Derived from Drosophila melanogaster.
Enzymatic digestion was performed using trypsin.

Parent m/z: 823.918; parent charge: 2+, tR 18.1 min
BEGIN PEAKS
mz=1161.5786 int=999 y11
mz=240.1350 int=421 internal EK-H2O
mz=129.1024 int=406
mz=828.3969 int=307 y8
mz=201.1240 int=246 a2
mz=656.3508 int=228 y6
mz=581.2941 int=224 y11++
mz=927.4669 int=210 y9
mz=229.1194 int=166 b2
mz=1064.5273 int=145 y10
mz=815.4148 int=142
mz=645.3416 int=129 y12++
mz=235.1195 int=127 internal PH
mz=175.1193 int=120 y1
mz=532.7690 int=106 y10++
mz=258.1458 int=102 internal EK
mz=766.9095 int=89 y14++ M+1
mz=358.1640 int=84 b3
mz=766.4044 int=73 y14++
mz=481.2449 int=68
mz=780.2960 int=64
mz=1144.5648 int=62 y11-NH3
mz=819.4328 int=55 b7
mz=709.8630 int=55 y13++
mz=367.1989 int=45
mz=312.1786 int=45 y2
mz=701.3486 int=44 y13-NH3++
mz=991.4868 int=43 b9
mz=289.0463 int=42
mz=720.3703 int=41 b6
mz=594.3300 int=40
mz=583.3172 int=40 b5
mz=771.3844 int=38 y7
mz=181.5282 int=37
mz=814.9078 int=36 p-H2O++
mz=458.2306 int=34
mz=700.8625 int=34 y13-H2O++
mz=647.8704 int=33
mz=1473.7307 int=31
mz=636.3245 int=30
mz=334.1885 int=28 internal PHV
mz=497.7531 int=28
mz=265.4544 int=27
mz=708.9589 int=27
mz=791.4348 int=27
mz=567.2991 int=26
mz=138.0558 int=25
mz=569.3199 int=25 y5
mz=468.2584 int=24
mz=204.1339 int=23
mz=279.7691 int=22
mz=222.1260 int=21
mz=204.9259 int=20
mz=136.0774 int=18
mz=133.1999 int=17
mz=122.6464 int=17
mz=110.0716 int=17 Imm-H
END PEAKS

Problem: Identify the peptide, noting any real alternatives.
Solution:
- DIEKPHVGDSASVHR (0.99)